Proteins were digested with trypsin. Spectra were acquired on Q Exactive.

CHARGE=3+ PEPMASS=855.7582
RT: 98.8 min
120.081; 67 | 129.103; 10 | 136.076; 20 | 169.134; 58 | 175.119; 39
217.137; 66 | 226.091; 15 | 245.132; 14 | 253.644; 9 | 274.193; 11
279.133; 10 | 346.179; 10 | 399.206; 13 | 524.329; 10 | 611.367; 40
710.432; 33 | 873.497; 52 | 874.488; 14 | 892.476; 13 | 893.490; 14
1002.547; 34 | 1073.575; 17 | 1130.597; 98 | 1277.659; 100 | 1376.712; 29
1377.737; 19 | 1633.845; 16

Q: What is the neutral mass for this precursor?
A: Applying (m/z − 1.00728) × 3 yields 2564.253 Da.

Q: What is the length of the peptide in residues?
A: Peptide length = 23 residues.

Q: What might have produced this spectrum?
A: LMTAAQNAMEQVFGAEYVSLHVR [99%]

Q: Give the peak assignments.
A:
ion	m/z
y1	175.119
y2	274.193
y4	524.329
y5	611.367
y6	710.432
y7	873.497
y8	1002.547
y9	1073.575
y10	1130.597
y11	1277.659
y12	1376.712
y14	1633.845
b2	245.132
b3	346.179
b4-18	399.206
a2	217.137
immonium F	120.081
immonium Y	136.076

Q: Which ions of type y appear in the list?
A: y1, y2, y4, y5, y6, y7, y8, y9, y10, y11, y12 and y14.

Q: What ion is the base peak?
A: m/z 1277.659 represents y11, namely the last 11 residues (FGAEYVSLHVR), charge 1+.

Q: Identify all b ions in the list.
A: b2 and b3.